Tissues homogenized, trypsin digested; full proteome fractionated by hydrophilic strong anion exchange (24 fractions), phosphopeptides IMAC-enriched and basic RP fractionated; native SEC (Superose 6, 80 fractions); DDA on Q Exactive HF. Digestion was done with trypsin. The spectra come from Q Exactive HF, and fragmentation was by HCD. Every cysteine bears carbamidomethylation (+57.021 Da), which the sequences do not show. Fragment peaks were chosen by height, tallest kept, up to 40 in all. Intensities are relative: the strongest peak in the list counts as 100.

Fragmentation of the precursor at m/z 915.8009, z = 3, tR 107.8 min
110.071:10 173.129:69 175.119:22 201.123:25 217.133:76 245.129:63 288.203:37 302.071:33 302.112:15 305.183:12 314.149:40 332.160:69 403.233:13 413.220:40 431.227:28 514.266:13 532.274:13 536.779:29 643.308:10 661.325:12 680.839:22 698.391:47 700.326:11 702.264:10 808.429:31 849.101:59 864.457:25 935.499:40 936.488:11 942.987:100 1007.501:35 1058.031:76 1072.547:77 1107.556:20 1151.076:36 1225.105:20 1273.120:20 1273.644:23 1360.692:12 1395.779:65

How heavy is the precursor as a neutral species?
2744.381 Da, found by subtracting 1.00728 from the m/z and multiplying the difference by 3.

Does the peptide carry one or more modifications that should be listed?
No, none to report.

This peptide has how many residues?
Residue count: 25.

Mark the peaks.
Imm-H = 110.071, a2 = 173.129, y1 = 175.119, b2 = 201.123, int(PF-CO) = 217.133, int(PF) = 245.129, y2 = 288.203, int(PFS-H2O) = 314.149, int(PFS) = 332.160, int(PFSV) = 431.227, b5-H2O = 514.266, b5 = 532.274, y9 2+ = 536.779, int(PDGYPL) = 643.308, y12 2+ = 698.391, y14 2+ = 808.429, y7 = 864.457, y8 = 935.499, y17 2+ = 942.987, y18 2+ = 1007.501, y19 2+ = 1058.031, y9 = 1072.547, y20 2+ = 1107.556, y21 2+ = 1151.076, y23 2+ = 1273.120, y12 = 1395.779

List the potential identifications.
SLPFSVTEGPDGYPLIHANYLGEIR, 99%